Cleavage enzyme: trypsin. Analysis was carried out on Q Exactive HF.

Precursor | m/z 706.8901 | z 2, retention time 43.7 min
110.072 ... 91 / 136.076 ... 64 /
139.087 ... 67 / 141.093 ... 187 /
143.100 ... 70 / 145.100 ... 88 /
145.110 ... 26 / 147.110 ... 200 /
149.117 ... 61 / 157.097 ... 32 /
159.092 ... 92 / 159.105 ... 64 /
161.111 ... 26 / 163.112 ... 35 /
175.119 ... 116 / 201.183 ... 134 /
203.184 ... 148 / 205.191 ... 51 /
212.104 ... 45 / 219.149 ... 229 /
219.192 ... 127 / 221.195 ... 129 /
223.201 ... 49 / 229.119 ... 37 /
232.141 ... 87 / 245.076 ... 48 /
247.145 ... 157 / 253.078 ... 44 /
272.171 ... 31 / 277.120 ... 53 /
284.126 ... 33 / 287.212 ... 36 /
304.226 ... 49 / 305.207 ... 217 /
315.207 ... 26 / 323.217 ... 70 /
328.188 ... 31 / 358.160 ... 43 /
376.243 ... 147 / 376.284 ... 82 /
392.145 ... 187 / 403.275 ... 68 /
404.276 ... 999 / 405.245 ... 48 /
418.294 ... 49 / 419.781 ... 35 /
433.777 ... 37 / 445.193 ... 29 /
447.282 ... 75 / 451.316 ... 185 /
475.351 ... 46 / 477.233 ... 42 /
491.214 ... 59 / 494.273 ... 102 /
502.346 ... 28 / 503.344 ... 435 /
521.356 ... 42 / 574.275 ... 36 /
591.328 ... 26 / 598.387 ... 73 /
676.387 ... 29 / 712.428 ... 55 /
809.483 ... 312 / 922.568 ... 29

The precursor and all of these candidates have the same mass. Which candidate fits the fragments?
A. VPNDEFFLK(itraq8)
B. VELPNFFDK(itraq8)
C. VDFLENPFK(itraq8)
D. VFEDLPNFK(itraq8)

Answer: D
Totals of matched b and y ions: 1 for A, 2 for B, 4 for C and 8 for D.

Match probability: 0.99
Annotation:
219.149: a2
247.145: b2
405.245: y4²⁺
451.316: y1
491.214: b4
598.387: y2
712.428: y3
809.483: y4
922.568: y5